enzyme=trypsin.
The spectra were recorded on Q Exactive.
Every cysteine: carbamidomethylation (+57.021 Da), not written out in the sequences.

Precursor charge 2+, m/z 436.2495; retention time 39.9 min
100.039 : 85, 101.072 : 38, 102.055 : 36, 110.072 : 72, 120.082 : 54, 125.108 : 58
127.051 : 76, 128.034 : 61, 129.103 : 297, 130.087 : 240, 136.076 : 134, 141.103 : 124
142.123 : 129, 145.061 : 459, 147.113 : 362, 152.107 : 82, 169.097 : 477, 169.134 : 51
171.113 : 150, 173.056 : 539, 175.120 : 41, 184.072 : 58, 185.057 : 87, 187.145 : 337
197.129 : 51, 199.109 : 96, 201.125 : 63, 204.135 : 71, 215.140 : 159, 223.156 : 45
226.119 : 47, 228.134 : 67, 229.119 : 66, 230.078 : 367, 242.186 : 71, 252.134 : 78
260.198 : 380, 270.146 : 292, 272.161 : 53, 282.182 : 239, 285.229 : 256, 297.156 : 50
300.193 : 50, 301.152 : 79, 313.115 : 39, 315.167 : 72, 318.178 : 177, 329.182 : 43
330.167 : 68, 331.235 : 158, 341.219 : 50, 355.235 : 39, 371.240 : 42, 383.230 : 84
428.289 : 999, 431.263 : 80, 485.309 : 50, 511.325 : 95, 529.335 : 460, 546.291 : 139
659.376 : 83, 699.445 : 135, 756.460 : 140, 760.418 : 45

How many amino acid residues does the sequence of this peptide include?
A total of 9 residues.

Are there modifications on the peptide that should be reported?
Yes, record deamidation on N1.

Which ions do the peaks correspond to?
y4: 428.289
b2: 173.056
int PA: 169.097
y5: 529.335
a2: 145.061
y2: 260.198
b3: 230.078
y1: 147.113
int LT-CO: 187.145
y1-H2O: 129.103
int TPA: 270.146
y1-NH3: 130.087
int PAL: 282.182
int LT: 215.140
y3: 331.235
int GL: 171.113
y8: 756.460
y7: 699.445
int PA-CO: 141.103
int TP: 199.109
y5-H2O: 511.325
int LTPA: 383.230
int TPA-H2O: 252.134
y2-H2O: 242.186
int GGL: 228.134
int GLT: 272.161
int LT-H2O: 197.129
y7-H2O++: 341.219
int GGLT: 329.182

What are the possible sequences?
N[Deamidated]GGLTPALK
Est. probability: 99%
Other contenders: n/a

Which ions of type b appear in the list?
b2 and b3.

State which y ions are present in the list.
y1, y2, y3, y4, y5, y7 and y8.

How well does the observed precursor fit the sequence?
The theoretical m/z is 436.2478, which gives an error of +3.9 ppm.

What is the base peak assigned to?
m/z 428.289 is y4: the last 4 residues (PALK), charge 1+.